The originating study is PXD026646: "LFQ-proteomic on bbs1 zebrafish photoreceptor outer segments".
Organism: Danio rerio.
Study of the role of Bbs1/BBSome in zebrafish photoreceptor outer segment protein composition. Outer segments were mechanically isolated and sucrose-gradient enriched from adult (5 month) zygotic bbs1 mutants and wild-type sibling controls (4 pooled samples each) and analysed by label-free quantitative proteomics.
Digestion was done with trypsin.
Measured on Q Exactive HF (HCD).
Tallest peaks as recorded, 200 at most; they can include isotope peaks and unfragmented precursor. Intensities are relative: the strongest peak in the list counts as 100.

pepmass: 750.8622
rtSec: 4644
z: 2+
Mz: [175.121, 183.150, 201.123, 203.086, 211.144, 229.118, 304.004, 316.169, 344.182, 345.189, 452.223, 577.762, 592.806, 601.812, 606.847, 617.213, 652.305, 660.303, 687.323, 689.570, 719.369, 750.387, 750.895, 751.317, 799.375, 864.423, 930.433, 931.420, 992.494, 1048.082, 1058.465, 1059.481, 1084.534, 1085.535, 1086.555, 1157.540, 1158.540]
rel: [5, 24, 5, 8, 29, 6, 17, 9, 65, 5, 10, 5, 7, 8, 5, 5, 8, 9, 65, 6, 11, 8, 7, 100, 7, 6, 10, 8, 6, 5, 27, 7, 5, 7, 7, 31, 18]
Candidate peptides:
  SAGVHEAFMQVPLD | 90%
Modifications: none | Monoisotopic mass: 1499.7079 Da | Precursor error: +1.3 ppm | Cleavages seen: 5 of 13 | Protein: Outer mitochondrial transmembrane helix translocase (atad1b, Q503W7) | Taxon: Danio rerio
Peak labels: 229.118 y2-H2O | 344.182 y3 | 452.223 b5 | 652.305 b7 | 799.375 b8 | 1058.465 b10 | 1157.540 b11 | 1158.540 b11 isotope